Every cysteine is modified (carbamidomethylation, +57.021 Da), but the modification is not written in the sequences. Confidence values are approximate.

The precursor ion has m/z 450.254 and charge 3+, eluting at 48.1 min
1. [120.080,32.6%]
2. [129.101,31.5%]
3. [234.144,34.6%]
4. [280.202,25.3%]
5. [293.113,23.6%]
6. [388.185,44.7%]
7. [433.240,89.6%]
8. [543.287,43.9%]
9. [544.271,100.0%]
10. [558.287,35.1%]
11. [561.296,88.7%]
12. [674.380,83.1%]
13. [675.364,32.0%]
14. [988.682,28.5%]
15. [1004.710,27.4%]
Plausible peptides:
  EYLLGVLQAQSK (prob. 90%)
Elemental formula: C61H101N15O19
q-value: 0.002
Neutral mass: 1347.740 Da
Stretches of unproven order: E1-Y2, L3-V6, A9-Q10, S11-K12
Marked peaks:
ion	m/z
y2	234.144
y4	433.240
y5	561.296
y6	674.380
b2	293.113
b6	675.364
y1-H2O	129.101
y5-H2O	543.287
y5-NH3	544.271
b3-H2O	388.185
b5-H2O	558.287

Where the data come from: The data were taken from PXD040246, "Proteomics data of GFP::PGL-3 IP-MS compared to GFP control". The sample is from Caenorhabditis elegans. Recorded for this sample: material: embryos; treatment: heat stress (26 °C); extract: GFP-Trap immunoprecipitation. For digestion, trypsin was used. Precursors were fragmented using HCD; instrument: Orbitrap Exploris 480.